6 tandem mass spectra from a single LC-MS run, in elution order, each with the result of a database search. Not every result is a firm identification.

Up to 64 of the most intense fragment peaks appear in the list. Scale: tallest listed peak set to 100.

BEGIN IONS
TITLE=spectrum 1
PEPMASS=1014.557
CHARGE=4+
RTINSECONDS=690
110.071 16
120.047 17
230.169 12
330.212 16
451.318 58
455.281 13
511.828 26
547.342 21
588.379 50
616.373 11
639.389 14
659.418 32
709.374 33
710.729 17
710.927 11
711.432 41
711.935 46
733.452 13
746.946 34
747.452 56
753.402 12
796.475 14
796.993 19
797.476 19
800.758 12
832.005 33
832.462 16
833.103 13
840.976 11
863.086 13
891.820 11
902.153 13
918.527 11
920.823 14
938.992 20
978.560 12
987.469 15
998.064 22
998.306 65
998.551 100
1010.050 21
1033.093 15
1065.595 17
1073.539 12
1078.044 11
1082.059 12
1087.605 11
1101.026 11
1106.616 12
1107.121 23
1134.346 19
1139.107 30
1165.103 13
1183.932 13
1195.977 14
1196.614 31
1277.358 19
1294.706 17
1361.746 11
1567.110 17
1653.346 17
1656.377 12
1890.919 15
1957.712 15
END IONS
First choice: [TMTpro]-K[TMTpro]VADALTNAVAHVDDM[Oxidation]PNALSALSDLHAHK[TMTpro] as its M+2 isotope, probability 75%; or [TMTpro]-K[TMTpro]VADALTNAVAHVDDMP[Oxidation]NALSALSDLHAHK[TMTpro] as its M+2 isotope, probability 5%
The site of the modification is ambiguous.
Peak assignments (first sequence):
ion	m/z
immonium H	110.071
y3^2+	330.212
y1	451.318
y5^2+	455.281
b4^2+	511.828
b5^2+	547.342
y2	588.379
y3	659.418
b8^2+	711.432
b8^2+ isotope	711.935
b9^2+	746.946
b9^2+ isotope	747.452
y4	796.475
y4 isotope	797.476
b11^2+	832.005
y13-NH3^2+	832.462
y13^2+	840.976
y17^2+	1078.044

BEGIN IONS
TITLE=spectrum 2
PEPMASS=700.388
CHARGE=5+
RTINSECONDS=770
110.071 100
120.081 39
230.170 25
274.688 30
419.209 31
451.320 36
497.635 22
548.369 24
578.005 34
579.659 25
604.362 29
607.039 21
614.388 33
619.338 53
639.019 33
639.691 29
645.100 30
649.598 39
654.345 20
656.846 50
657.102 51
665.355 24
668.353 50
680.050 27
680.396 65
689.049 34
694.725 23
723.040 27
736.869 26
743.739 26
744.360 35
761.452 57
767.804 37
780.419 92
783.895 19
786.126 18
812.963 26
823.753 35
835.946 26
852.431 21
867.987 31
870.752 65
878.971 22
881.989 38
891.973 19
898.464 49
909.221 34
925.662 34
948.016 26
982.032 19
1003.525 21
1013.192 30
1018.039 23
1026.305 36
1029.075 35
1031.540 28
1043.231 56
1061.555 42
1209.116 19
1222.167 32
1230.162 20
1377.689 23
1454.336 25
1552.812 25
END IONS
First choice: [TMTpro]-FVEIGAHK[TMTpro]DELSFEQFHLFYK[TMTpro] as its M+1 isotope, probability 80%
Peak assignments:
ion	m/z
immonium H	110.071
immonium F	120.081
y1	451.320
b8^3+	497.635
y2	614.388
b3	680.396
b13^3+	694.725
y3	761.452
b15^3+	780.419
b10^2+	867.987
y11^2+	881.989

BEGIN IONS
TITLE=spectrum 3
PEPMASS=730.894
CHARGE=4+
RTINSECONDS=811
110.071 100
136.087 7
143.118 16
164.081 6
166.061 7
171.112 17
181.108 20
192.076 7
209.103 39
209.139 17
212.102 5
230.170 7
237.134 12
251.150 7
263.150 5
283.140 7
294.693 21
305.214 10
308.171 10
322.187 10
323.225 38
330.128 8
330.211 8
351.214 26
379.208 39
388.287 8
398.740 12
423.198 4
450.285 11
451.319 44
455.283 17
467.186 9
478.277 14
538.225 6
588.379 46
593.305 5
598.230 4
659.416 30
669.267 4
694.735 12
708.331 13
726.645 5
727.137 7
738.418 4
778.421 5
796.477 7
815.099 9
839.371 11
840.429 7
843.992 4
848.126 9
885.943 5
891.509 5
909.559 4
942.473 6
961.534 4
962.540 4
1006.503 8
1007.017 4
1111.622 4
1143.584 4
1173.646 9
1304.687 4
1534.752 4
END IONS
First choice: [TMTpro]-AVAHVDDMPNALSALSDLHAHK[TMTpro], probability 90%
PTMs: a TMTpro tag on the N-terminus and a TMTpro tag on K22
Elemental formula: C115[13C]14H208N32[15N]4O38S
Peak assignments:
ion	m/z
immonium H	110.071
internal PNA	283.140
y2^2+	294.693
tag ion	305.214
internal VAH	308.171
internal LHA	322.187
internal VDD	330.128
y3^2+	330.211
y4^2+	398.740
internal AHVD	423.198
y1	451.319
y5^2+	455.283
internal HVDD	467.186
y2	588.379
y3	659.416
precursor-NH3^4+	726.645
y4	796.477
b14-NH3^2+	840.429
y5	909.559
b17^2+	1006.503
y7	1111.622
b8	1143.584

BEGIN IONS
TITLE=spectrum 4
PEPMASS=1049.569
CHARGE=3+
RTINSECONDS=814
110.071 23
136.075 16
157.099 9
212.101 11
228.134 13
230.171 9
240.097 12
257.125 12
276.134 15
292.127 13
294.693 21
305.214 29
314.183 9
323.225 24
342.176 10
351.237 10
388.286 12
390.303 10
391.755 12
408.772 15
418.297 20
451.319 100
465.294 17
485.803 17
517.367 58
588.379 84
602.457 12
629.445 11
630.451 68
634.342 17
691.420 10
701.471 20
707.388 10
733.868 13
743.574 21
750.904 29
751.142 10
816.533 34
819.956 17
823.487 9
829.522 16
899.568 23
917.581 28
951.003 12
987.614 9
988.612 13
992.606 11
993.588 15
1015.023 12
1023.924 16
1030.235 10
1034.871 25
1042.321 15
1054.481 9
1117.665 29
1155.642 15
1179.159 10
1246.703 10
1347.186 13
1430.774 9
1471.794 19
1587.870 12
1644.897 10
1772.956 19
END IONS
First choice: [TMTpro]-LVLWTAEEQGGVGAFQYYQLHK[TMTpro] as its M+1 isotope, probability 99%
PTMs: a TMTpro tag on the N-terminus and a TMTpro tag on K22
Elemental formula: C135[13C]14H223N31[15N]4O39
Peak assignments:
ion	m/z
immonium H	110.071
immonium Y	136.075
internal VGA	228.134
internal FQ	276.134
internal QY	292.127
y2^2+	294.693
tag ion	305.214
internal QGGV	342.176
y3^2+	351.237
a1	390.303
b1	418.297
y1	451.319
b2	517.367
y2	588.379
a3	602.457
b3	630.451
y3	701.471
y8-NH3^2+	707.388
b4	816.533
y4	829.522
b5-H2O	899.568
b5	917.581
b6	988.612
y15^2+	1015.023
b7	1117.665
y6	1155.642
b8	1246.703
y8	1430.774
b11-NH3	1471.794
b12	1587.870
b13	1644.897

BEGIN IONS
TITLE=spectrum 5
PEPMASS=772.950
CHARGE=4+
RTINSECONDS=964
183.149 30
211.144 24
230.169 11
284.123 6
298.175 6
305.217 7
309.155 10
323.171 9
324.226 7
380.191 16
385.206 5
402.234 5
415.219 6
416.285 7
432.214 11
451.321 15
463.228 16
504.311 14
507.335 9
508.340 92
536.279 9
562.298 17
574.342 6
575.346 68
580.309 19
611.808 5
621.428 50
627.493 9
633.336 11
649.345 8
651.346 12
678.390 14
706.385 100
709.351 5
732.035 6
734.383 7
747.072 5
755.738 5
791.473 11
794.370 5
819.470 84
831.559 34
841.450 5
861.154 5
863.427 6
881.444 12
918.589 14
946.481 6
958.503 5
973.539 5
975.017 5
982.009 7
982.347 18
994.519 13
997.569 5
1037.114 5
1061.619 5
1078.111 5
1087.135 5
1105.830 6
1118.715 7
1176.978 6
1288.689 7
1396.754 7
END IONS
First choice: [TMTpro]-GAAAMIPGPQ[Deamidated]TVATEIRSLSPIIGK[TMTpro] as its M+1 isotope, probability 45%; or [TMTpro]-GAAAMIPGPQTVATEIRSLSPIIGK[TMTpro] as its M+2 isotope, probability 40%
A deamidated peptide is hard to tell from a heavier isotope of the unmodified one.
Peak assignments (first sequence):
ion	m/z
internal IP-CO	183.149
internal IP	211.144
internal GPQ[Deamidated]	284.123
internal LSP	298.175
internal PII	324.226
internal SLSP	385.206
internal ATEI	415.219
y5^2+	416.285
y1	451.321
b3	504.311
y7-H2O^2+	507.335
y2	508.340
b4	575.346
y3	621.428
a5	678.390
b5	706.385
a6	791.473
b6	819.470
y5	831.559
y6	918.589
b8	973.539
y18-NH3^2+	1078.111
y8	1118.715

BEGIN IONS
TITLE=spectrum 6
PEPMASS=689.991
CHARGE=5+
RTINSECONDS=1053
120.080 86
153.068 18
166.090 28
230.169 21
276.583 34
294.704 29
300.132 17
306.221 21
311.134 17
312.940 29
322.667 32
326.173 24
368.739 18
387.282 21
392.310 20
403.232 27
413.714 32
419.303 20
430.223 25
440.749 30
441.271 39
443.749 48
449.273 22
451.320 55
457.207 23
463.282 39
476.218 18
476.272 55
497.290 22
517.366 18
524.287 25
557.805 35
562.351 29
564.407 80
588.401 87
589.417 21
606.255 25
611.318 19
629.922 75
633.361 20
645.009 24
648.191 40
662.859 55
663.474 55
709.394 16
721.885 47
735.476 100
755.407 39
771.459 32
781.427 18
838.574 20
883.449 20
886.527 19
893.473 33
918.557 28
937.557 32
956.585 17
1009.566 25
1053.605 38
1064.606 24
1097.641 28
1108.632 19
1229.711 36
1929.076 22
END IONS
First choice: [TMTpro]-IVAFADAAVEPIDFPIAPVYAASM[Oxidation]VLK[TMTpro] as its M+3 isotope, probability 85%
PTMs: a TMTpro tag on the N-terminus, oxidation on M24 and a TMTpro tag on K27
Elemental formula: C150[13C]14H258N30[15N]4O43S
Peak assignments:
ion	m/z
immonium F	120.080
internal VEP	326.173
y5^2+	449.273
y1	451.320
y6-NH3^2+	476.272
b2	517.366
y2	564.407
b3	588.401
y3	663.474
b4	735.476

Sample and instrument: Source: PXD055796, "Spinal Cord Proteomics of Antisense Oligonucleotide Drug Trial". The origin of the sample is Homo sapiens. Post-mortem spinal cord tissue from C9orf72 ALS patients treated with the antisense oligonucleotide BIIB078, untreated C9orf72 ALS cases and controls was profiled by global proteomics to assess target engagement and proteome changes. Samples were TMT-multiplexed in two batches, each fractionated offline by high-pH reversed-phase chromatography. The sample: run type: fraction series; material: spinal cord tissue; extract: high-pH reversed-phase peptide fraction; fraction: 24. The protein sample was treated with trypsin for digestion. How were the spectra acquired? On Orbitrap Astral, using HCD.